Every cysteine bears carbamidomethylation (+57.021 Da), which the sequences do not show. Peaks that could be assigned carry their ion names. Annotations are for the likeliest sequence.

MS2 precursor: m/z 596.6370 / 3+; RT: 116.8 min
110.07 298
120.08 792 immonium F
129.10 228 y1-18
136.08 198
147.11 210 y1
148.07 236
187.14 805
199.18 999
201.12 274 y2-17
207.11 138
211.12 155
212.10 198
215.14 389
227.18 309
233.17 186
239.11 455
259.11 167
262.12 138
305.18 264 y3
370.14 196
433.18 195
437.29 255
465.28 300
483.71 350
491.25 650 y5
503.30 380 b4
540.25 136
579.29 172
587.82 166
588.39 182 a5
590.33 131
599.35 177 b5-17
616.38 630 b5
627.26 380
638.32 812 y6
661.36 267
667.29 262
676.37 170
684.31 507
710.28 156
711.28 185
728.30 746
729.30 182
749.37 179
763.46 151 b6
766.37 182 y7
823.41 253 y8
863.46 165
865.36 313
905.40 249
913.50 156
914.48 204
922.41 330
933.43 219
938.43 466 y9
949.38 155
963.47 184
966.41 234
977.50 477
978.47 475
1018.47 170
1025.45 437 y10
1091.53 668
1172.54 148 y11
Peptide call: KFNLLFSN[Deamidated]GQFGESAK - 0.99
Molecular formula: C82H122N20O25
Monoisotopic mass: 1786.8890 Da
Precursor error: +0.1 ppm
Matched intensity: 31%
Bonds covered: 10 of 15
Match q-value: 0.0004
Stretches of unproven order: K1-L4, G12-E13, S14-A15

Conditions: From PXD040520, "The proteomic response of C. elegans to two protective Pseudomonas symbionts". Taxonomy: Caenorhabditis elegans. The study asks how two protective Pseudomonas isolates from the natural C. elegans microbiota change the host proteome. Wild-type worms were raised on peptone-free medium plates with lawns of P. lurida MYb11, P. fluorescens MYb115 or the control E. coli OP50, and were harvested as young adults, with four biological replicates per diet. Proteolytic enzyme: trypsin. Tandem mass spectra were obtained on Orbitrap Fusion Lumos by means of HCD fragmentation.